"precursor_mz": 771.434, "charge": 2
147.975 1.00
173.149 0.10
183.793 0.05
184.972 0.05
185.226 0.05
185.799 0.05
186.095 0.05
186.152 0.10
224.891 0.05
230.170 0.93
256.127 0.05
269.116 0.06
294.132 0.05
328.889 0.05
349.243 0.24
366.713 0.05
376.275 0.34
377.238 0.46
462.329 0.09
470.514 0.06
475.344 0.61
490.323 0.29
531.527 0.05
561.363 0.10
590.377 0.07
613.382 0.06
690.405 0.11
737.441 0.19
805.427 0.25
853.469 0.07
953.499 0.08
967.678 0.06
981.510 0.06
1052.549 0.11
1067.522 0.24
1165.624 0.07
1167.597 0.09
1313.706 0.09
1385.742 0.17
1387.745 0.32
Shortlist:
* [TMT6plex]-FLAEDFDVK[TMT6plex], 99%
Chemical formula: C67[13C]8H114N12[15N]2O20; Explained intensity: 60%; Bond coverage: 8 of 8; Precursor neutral mass: 1540.853 Da; Residues the ladder does not order: none
Labelled peaks: 376.275 [y1+], 475.344 [y2+], 590.377 [y3+], 737.441 [y4+], 981.510 [y6+], 1052.549 [y7+], 1165.624 [y8+], 377.238 [b1+], 490.323 [b2+], 561.363 [b3+], 690.405 [b4+], 805.427 [b5+], 1067.522 [b7+], 349.243 [a1+], 462.329 [a2+], 230.170 [tag ion]

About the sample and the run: Source organism: Canis lupus familiaris. Conditions of this sample: strain: MDCK-II. Proteins were proteolysed with trypsin. The instrument used was Orbitrap Fusion Lumos.